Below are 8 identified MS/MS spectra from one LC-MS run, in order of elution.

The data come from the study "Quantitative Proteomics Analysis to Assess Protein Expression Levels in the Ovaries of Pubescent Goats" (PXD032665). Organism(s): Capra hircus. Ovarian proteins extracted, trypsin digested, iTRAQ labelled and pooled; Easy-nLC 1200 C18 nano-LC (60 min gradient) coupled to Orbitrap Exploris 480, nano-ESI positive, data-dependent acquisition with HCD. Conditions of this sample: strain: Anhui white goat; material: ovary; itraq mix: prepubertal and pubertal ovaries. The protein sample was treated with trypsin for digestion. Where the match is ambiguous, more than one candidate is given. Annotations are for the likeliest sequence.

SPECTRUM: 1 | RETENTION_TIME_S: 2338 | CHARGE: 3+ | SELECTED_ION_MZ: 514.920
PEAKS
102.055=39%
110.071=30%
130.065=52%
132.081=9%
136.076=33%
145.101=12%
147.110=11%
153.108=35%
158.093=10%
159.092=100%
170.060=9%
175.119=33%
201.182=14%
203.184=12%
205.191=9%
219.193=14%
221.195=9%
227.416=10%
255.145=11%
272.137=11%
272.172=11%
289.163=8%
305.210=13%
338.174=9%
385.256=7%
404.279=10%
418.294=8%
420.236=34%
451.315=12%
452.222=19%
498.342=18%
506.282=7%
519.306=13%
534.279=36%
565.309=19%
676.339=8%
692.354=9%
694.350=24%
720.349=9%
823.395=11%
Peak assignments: y1 (175.119), y2 (289.163), y3 (452.222), y4 (565.309), y5 (694.350), y6 (823.395), b1 (420.236), b2 (534.279), b3 (720.349), y1-NH3 (158.093), y2-NH3 (272.137), y5-H2O (676.339), a2 (506.282), a3 (692.354), imm(E) (102.055), imm(Y) (136.076), imm(W) (159.092), tag ion (305.210)
Potential peptides:
* [+304.2054]-DNWEELYNR	0.99
Share of listed intensity explained: 57%

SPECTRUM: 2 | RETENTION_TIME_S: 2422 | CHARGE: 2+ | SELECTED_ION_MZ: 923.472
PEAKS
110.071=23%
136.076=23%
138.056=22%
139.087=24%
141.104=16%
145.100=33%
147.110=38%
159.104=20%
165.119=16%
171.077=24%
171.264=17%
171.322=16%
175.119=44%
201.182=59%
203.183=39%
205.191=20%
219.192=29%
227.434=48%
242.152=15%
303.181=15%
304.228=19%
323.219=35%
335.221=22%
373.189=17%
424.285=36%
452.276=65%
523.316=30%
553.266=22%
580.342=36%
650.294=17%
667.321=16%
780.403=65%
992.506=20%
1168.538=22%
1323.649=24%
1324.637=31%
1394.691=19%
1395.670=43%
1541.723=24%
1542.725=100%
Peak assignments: y1 (175.119), y3 (303.181), y5 (553.266), y6 (667.321), y7 (780.403), y13 (1323.649), y14 (1394.691), b1 (452.276), b2 (523.316), b3 (580.342), y4-NH3 (373.189), y6-NH3 (650.294), a1 (424.285), imm(Y) (136.076)
Potential peptides:
* [+304.2054]-FAGVNASDINYSAGR	0.99
Share of listed intensity explained: 36%
Protein match: 15-oxoprostaglandin 13-reductase (PTGR3, A0A452F8C8)

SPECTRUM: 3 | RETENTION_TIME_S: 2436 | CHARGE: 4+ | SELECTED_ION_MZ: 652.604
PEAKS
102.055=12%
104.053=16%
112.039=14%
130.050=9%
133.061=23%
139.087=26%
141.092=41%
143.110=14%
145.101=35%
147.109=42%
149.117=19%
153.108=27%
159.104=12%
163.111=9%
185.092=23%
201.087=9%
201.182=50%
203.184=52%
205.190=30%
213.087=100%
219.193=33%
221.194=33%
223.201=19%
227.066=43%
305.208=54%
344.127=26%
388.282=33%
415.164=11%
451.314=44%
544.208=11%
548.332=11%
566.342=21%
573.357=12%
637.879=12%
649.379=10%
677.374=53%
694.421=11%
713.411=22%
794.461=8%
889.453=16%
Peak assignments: y1 (451.314), y2 (566.342), y3 (713.411), y4 2+ (573.357), y5 2+ (637.879), y6 2+ (694.421), y8 2+ (794.461), b1 (130.050), b3 (677.374), b5 (889.453), y2-H2O (548.332), b2-H2O (227.066), a1 (102.055), a3 (649.379), internal PDM (344.127), internal PDMA (415.164), internal PDMAE (544.208), imm(M) (104.053)
Potential peptides:
* [+42.0106]-SDK[+304.2054]PDMAEIEK[+304.2054]FDK[+304.2054]	0.99
Share of listed intensity explained: 33%
Protein match: Thymosin beta (TMSB4X, E7EC28)

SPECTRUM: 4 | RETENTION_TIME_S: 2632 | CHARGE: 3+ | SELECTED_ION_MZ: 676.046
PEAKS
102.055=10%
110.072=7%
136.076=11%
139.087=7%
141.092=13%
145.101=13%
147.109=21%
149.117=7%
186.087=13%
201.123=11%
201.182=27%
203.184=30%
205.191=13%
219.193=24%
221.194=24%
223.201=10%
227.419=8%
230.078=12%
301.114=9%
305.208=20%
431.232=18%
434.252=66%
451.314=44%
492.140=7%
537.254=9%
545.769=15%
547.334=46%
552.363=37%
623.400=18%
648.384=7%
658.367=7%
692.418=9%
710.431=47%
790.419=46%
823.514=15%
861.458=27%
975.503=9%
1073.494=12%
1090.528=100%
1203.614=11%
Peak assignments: y1 (451.314), y2 (552.363), y3 (623.400), y4 (710.431), y5 (823.514), b1 (434.252), b2 (547.334), b4 (790.419), b5 (861.458), b6 (975.503), b7 (1090.528), b8 (1203.614), y4-H2O (692.418), b3-H2O (658.367), b7-NH3 (1073.494), a3 (648.384), internal NA (186.087), internal LS (201.123), internal ND (230.078), internal AND (301.114), imm(E) (102.055), tag ion (305.208)
Potential peptides:
* [+304.2054]-ELENANDLLSATK[+304.2054]	0.99
Share of listed intensity explained: 68%

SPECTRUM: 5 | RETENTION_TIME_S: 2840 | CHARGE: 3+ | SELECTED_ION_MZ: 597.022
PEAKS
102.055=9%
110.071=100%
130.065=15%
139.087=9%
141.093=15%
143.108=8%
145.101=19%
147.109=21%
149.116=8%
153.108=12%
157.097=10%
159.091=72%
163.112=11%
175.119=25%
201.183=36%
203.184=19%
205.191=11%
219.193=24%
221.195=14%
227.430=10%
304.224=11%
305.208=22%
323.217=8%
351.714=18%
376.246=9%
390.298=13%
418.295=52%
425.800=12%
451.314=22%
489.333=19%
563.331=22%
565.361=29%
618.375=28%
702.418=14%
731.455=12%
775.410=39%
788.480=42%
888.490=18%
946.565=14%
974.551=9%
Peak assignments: y1 (451.314), y2 (565.361), y3 (702.418), y3 2+ (351.714), b1 (418.295), b2 (489.333), b3 (618.375), b4 (731.455), b5 (788.480), b6 (974.551), a1 (390.298), a6 (946.565), imm(E) (102.055), imm(H) (110.071), imm(W) (159.091)
Potential peptides:
* [+304.2054]-LAELGWLHNK[+304.2054]	0.99
Share of listed intensity explained: 53%

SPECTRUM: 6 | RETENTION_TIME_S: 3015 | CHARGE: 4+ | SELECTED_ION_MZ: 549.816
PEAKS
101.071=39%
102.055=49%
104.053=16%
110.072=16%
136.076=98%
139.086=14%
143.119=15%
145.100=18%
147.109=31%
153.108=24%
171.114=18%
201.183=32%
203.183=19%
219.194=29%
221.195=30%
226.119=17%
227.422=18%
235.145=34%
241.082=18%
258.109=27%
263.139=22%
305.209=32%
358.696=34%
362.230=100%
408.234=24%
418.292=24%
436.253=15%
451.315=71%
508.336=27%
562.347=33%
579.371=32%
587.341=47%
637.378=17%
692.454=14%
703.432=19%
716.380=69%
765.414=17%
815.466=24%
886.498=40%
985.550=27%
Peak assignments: y1 (451.315), y2 (579.371), y3 (692.454), b1 (362.230), b3 (587.341), b4 (716.380), b7 (985.550), y2-NH3 (562.347), internal PQ (226.119), imm(Q) (101.071), imm(E) (102.055), imm(Y) (136.076), tag ion (305.209)
Potential peptides:
* [+304.2054]-GPQEVAVYVQELQK[+304.2054]	0.99
Share of listed intensity explained: 50%
Protein match: Early endosome antigen 1 (EEA1, A0A452FJ03)

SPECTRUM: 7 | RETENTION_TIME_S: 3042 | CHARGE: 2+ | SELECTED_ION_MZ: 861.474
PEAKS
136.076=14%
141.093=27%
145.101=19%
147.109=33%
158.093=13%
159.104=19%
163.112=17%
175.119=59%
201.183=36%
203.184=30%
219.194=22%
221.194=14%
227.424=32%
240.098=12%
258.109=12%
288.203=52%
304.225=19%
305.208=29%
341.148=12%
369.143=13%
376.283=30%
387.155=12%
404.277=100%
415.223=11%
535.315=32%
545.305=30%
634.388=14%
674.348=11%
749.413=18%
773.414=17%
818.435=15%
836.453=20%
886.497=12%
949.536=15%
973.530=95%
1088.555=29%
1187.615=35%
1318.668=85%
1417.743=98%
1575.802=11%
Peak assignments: y1 (175.119), y2 (288.203), y4 (545.305), y5 (674.348), y6 (773.414), y7 (886.497), y8 (973.530), y9 (1088.555), y10 (1187.615), y11 (1318.668), b1 (404.277), b2 (535.315), b3 (634.388), b4 (749.413), b5 (836.453), b6 (949.536), y1-NH3 (158.093), b5-H2O (818.435), a1 (376.283), internal EQ-H2O (240.098), internal EQ (258.109)
Potential peptides:
* [+304.2054]-VMVDSLVEQEIR	0.99
Share of listed intensity explained: 60%

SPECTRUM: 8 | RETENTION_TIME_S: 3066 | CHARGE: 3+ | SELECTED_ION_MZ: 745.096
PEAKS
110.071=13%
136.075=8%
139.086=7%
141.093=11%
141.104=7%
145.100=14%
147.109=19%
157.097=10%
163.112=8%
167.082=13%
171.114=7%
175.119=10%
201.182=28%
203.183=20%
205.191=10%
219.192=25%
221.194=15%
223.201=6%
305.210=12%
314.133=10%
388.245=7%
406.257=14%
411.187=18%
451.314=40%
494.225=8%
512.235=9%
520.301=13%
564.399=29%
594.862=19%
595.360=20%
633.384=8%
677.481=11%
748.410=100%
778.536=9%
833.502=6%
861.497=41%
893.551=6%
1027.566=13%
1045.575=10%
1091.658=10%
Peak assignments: y1 (451.314), y2 (564.399), y3 (677.481), y4 (778.536), y5 (893.551), y7 (1091.658), y8 2+ (594.862), b1 (406.257), b3 (520.301), b4 (633.384), b5 (748.410), b6 (861.497), b8 (1045.575), b8-H2O (1027.566), a6 (833.502), internal PTD (314.133), internal PPTD (411.187), internal PPTDT (512.235), tag ion (305.210), y8 2+ 13C (595.360)
Potential peptides:
* [+304.2054]-TGGLDLPSPPTDTLLK[+304.2054]	0.99
Share of listed intensity explained: 62%
Protein match: Procollagen C-endopeptidase enhancer (PCOLCE, A0A8C2Y0C4)